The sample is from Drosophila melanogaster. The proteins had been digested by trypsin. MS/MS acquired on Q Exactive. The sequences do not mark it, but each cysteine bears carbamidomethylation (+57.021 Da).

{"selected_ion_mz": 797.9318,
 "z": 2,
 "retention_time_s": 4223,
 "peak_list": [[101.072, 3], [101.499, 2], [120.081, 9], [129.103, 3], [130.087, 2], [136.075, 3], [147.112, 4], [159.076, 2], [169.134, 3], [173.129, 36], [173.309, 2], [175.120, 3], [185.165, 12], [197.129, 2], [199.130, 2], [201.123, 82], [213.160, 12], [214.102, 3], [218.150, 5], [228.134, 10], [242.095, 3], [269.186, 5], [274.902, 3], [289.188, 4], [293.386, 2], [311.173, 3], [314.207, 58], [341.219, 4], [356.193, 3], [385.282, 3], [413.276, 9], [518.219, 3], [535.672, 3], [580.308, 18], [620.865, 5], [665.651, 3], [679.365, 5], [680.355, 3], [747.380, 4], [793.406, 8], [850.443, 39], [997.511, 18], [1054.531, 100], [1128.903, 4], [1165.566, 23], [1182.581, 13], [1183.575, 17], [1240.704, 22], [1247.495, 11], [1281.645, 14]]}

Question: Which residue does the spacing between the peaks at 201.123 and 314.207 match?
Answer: The residue matching the gap of 113.084 is leucine or isoleucine (L/I), residue mass 113.084.

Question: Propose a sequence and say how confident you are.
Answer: TVIVQGFGNVGSFAAK (99%)

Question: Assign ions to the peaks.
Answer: 1054.531 is y11+, 201.123 is b2+, 314.207 is b3+, 850.443 is y9+, 173.129 is a2+, 1165.566 is y12-NH3+, 997.511 is y10+, 580.308 is y6+, 1183.575 is y12+ iso1, 1281.645 is y13+, 1182.581 is y12+, 213.160 is internal VI, 185.165 is internal VI-CO, 228.134 is internal VQ, 413.276 is b4+, 120.081 is immonium F, 218.150 is y2+, 289.188 is y3+, 147.112 is y1+, 341.219 is internal IVQ, 101.072 is immonium Q, 385.282 is a4+, 129.103 is y1-H2O+, 130.087 is y1-NH3+